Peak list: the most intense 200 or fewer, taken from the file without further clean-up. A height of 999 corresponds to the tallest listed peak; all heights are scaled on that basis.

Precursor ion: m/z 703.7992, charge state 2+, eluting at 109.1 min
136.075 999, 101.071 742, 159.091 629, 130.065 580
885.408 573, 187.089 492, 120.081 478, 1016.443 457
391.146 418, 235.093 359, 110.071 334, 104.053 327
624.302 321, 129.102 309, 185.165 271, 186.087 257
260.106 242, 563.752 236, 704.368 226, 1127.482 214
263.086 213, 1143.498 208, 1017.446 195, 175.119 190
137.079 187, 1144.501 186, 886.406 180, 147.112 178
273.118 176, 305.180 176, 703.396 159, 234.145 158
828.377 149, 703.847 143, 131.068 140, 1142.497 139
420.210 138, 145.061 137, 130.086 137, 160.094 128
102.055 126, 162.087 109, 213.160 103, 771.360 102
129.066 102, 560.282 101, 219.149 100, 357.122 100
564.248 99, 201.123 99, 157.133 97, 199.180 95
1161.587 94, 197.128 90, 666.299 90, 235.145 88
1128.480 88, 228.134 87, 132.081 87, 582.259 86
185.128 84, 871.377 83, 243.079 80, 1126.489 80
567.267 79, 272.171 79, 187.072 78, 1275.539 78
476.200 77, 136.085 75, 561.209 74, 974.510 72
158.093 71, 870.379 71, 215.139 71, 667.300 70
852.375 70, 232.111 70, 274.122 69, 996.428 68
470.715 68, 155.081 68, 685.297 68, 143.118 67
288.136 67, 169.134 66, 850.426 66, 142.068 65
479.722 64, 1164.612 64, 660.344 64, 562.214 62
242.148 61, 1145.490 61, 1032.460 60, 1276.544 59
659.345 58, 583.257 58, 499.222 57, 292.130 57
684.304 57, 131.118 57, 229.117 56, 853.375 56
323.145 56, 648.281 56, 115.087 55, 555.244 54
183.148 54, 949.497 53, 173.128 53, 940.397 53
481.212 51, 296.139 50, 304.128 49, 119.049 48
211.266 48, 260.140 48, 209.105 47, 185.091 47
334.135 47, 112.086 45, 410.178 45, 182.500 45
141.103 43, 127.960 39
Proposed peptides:
  MMQMGGFGFDASK, very high, 99%
PTMs: none | Elemental formula: C60H91N15O18S3 | Calculated mass: 1405.5829 Da | Precursor error: +0.7 ppm | Matched intensity: 37% | Backbone bonds with an ion: 12 of 12 | Source protein: ER membrane protein complex subunit 3 (At4g12590, Q9SU27) | Organism: Arabidopsis thaliana | Neutral mass: 1405.584 Da
Explained peaks: 101.071 = immonium Q, 104.053 = immonium M, 120.081 = immonium F, 129.102 = y(1)-H2O, 130.086 = y(1)-NH3, 147.112 = y(1), 234.145 = y(2), 235.093 = a(2), 263.086 = b(2), 305.180 = y(3), 391.146 = b(3), 420.210 = y(4), 561.209 = b(5)-H2O, 563.752 = y(11)-H2O++, 567.267 = y(5), 624.302 = y(6), 771.360 = y(7), 828.377 = y(8), 885.408 = y(9), 886.406 = y(9) M+1, 1016.443 = y(10), 1017.446 = y(10) M+1, 1126.489 = y(11)-H2O, 1127.482 = y(11)-NH3, 1128.480 = y(11)-NH3 M+1, 1275.539 = y(12), 1276.544 = y(12) M+1

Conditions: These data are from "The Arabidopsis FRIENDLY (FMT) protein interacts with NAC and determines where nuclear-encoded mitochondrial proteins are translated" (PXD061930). Source organism: Arabidopsis thaliana. Sample details: material: seedlings; time: 8 days growth, 6 h biotin labelling; medium: liquid medium; extract: streptavidin-purified biotinylated proteins, on-bead trypsin digest. Digest: trypsin. Spectra were acquired on Q Exactive Plus.